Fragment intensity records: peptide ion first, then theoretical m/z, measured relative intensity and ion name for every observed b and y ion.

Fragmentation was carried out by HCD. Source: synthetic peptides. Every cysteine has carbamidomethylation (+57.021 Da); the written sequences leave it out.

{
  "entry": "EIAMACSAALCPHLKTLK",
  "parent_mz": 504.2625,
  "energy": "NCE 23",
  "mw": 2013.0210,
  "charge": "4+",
  "peaks": {"147.113": [30, "y1"], "243.134": [40, "b2"], "314.171": [40, "b3"], "361.245": [10, "y3"], "370.555": [20, "y9³⁺"], "394.234": [40, "y10³⁺"], "417.913": [40, "y11³⁺"], "418.771": [70, "y7²⁺"], "445.212": [60, "b4"], "446.924": [40, "y12³⁺"], "498.787": [180, "y8²⁺"], "500.267": [170, "y13³⁺"], "516.249": [100, "b5"], "523.946": [120, "y14³⁺"], "555.329": [370, "y9²⁺"], "567.626": [80, "y15³⁺"], "585.618": [130, "b16³⁺"], "590.847": [1000, "y10²⁺"], "626.366": [560, "y11²⁺"], "669.882": [740, "y12²⁺"], "676.279": [20, "b6"], "749.897": [150, "y13²⁺"], "763.311": [50, "b7"], "785.416": [180, "y14²⁺"], "836.535": [130, "y7"]}
}

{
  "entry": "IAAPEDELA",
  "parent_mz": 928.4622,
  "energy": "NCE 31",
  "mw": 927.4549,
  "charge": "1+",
  "peaks": {"185.128": [90, "b2"], "203.139": [30, "y2"], "256.166": [70, "b3"], "447.209": [40, "y4"], "482.261": [70, "b5"], "597.288": [40, "b6"], "673.304": [1000, "y6"], "726.330": [310, "b7"], "744.341": [230, "y7"], "839.415": [60, "b8"]}
}

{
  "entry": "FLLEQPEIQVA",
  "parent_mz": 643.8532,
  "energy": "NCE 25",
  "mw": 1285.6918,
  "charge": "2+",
  "peaks": {"189.123": [635, "y2"], "261.160": [192, "b2"], "317.182": [154, "y3"], "374.244": [115, "b3"], "503.286": [173, "b4"], "631.345": [654, "b5"], "656.361": [615, "y6"], "857.440": [558, "b7"], "970.524": [577, "b8"], "1098.583": [1000, "b9"]}
}

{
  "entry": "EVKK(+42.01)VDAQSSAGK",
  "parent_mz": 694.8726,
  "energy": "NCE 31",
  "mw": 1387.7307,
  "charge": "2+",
  "peaks": {"147.113": [80, "y1"], "204.134": [270, "y2"], "229.118": [60, "b2"], "275.171": [160, "y3"], "357.213": [50, "b3"], "362.203": [160, "y4"], "449.235": [200, "y5"], "516.770": [60, "y10²⁺"], "527.319": [280, "b4"], "577.294": [90, "y6"], "580.817": [1000, "y11²⁺"], "626.387": [100, "b5"], "630.351": [210, "y12²⁺"], "648.331": [350, "y7"], "741.414": [60, "b6"], "763.358": [660, "y8"], "862.427": [950, "y9"], "940.510": [20, "b8"], "1032.532": [680, "y10"], "1160.627": [190, "y11"], "1242.632": [20, "b12"]}
}

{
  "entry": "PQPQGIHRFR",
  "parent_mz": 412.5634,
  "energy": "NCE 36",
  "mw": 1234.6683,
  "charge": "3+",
  "peaks": {"175.119": [1000, "y1"], "226.119": [600, "b2"], "308.177": [110, "y4²⁺"], "322.187": [180, "y2"], "393.230": [170, "y6²⁺"], "457.259": [150, "y7²⁺"], "505.786": [940, "y8²⁺"], "785.453": [130, "y6"], "913.511": [150, "y7"]}
}

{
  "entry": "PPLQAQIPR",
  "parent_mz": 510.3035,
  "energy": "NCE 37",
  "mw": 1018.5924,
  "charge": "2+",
  "peaks": {"175.119": [80, "y1"], "195.113": [70, "b2"], "272.172": [250, "y2"], "308.197": [80, "b3"], "385.256": [80, "y3"], "413.251": [30, "y7²⁺"], "436.255": [80, "b4"], "461.777": [280, "y8²⁺"], "507.293": [30, "b5"], "513.314": [150, "y4"], "584.352": [600, "y5"], "635.351": [90, "b6"], "712.410": [970, "y6"], "748.435": [50, "b7"], "825.494": [690, "y7"], "922.547": [1000, "y8"]}
}

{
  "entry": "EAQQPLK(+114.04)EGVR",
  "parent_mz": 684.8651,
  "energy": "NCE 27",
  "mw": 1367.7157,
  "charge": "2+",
  "peaks": {"175.119": [30, "y1"], "201.087": [10, "b2"], "274.187": [10, "y2"], "329.146": [100, "b3"], "331.209": [60, "y3"], "456.767": [120, "y7²⁺"], "457.204": [70, "b4"], "460.251": [90, "y4"], "520.796": [30, "y8²⁺"], "584.825": [30, "y9²⁺"], "620.344": [20, "y10²⁺"], "667.341": [40, "b6"], "702.389": [80, "y5"], "815.473": [30, "y6"], "909.479": [10, "b7"], "912.526": [1000, "y7"], "1040.585": [170, "y8"], "1168.643": [10, "y9"]}
}

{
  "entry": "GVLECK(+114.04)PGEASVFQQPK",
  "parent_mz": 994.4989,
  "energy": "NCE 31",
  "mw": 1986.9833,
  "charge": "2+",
  "peaks": {"147.113": [20, "y1"], "157.097": [40, "b2"], "244.166": [230, "y2"], "270.181": [130, "b3"], "372.224": [40, "y3"], "399.224": [110, "b4"], "500.283": [60, "y4"], "559.254": [90, "b5"], "594.306": [20, "y11²⁺"], "647.351": [130, "y5"], "715.375": [80, "y12²⁺"], "746.420": [40, "y6"], "795.391": [40, "y13²⁺"], "801.392": [220, "b6"], "833.452": [100, "y7"], "859.912": [20, "y14²⁺"], "898.445": [20, "b7"], "904.489": [100, "y8"], "916.454": [40, "y15²⁺"], "1033.531": [30, "y9"], "1084.509": [20, "b9"], "1090.553": [70, "y10"], "1155.546": [10, "b10"], "1187.605": [1000, "y11"], "1429.743": [50, "y12"], "1589.774": [30, "y13"]}
}

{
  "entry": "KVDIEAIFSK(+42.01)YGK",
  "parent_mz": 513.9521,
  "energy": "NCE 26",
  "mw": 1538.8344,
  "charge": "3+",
  "peaks": {"147.113": [30, "y1"], "204.134": [60, "y2"], "293.166": [20, "b5²⁺"], "312.671": [50, "y5²⁺"], "328.684": [40, "b6²⁺"], "343.198": [20, "b3"], "367.198": [160, "y3"], "385.226": [10, "b7²⁺"], "386.205": [340, "y6²⁺"], "442.747": [30, "y7²⁺"], "456.282": [70, "b4"], "502.277": [20, "b9²⁺"], "537.303": [190, "y4"], "585.324": [140, "b5"], "624.335": [650, "y5"], "656.361": [950, "b6"], "769.445": [490, "b7"], "771.404": [1000, "y6"], "884.488": [70, "y7"], "916.514": [50, "b8"], "955.525": [30, "y8"]}
}

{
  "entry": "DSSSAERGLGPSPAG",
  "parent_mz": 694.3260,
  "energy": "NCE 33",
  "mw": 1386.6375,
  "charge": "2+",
  "peaks": {"147.076": [20, "y2"], "203.066": [50, "b2"], "244.129": [1000, "y3"], "331.161": [40, "y4"], "428.214": [50, "y5"], "485.235": [100, "y6"], "621.291": [10, "b13²⁺"], "655.341": [10, "y8"], "656.810": [10, "b14²⁺"], "733.311": [40, "b7"], "790.333": [40, "b8"], "811.442": [30, "y9"], "903.417": [160, "b9"], "940.485": [40, "y10"], "960.438": [140, "b10"], "1011.522": [50, "y11"], "1057.491": [10, "b11"], "1098.554": [50, "y12"], "1144.523": [270, "b12"], "1185.586": [20, "y13"]}
}

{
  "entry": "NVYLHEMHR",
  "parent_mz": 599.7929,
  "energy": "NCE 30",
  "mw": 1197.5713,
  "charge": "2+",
  "peaks": {"175.119": [290, "y1"], "214.119": [590, "b2"], "312.178": [140, "y2"], "355.164": [300, "y5²⁺"], "377.182": [590, "b3"], "411.706": [170, "y6²⁺"], "443.218": [150, "y3"], "493.237": [1000, "y7²⁺"], "542.771": [210, "y8²⁺"], "572.261": [360, "y4"], "627.325": [130, "b5"], "709.320": [970, "y5"], "756.367": [60, "b6"], "822.404": [630, "y6"], "985.467": [970, "y7"]}
}

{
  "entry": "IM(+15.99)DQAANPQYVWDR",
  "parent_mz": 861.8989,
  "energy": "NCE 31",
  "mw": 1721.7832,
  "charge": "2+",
  "peaks": {"175.119": [300, "y1"], "261.127": [180, "b2"], "290.146": [100, "y2"], "376.154": [110, "b3"], "476.225": [290, "y3"], "482.238": [30, "y7²⁺"], "504.212": [80, "b4"], "575.294": [180, "y4"], "646.286": [60, "b6"], "738.357": [120, "y5"], "760.329": [60, "b7"], "866.416": [60, "y6"], "963.468": [1000, "y7"], "1077.511": [430, "y8"], "1148.548": [450, "y9"], "1219.585": [340, "y10"], "1347.644": [100, "y11"], "1462.671": [300, "y12"]}
}